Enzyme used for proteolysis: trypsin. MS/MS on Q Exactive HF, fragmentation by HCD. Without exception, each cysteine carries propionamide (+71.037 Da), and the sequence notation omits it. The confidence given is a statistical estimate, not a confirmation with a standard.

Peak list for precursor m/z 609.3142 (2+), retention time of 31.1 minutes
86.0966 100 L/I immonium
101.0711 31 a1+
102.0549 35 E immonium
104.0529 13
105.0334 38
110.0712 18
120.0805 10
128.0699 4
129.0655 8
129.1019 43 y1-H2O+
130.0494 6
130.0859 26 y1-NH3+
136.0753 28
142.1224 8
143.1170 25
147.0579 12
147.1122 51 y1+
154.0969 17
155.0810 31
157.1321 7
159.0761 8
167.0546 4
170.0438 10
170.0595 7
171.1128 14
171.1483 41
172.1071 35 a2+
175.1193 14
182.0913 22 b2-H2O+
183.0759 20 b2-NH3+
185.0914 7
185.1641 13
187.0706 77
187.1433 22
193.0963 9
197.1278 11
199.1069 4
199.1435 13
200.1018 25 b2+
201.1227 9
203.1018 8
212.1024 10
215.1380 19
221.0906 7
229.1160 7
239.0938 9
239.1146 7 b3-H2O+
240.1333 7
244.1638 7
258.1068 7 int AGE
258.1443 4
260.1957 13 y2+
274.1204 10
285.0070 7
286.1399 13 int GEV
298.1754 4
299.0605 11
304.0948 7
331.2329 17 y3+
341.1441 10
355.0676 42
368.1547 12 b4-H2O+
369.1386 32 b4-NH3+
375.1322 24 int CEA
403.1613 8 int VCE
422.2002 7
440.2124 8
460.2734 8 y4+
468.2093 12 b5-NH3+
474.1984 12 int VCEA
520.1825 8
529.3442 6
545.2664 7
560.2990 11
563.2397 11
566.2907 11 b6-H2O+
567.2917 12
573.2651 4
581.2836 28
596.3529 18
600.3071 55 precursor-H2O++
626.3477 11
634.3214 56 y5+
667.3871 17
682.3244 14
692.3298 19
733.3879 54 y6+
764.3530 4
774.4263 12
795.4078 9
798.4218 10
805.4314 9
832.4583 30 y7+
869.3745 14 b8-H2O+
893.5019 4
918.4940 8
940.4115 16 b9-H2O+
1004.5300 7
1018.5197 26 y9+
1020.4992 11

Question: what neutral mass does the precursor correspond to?
A neutral mass of 1216.614 Da follows from (m/z − 1.00728) × 2.

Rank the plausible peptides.
#1 QAGEVVCEAIK [99%]

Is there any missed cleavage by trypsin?
None.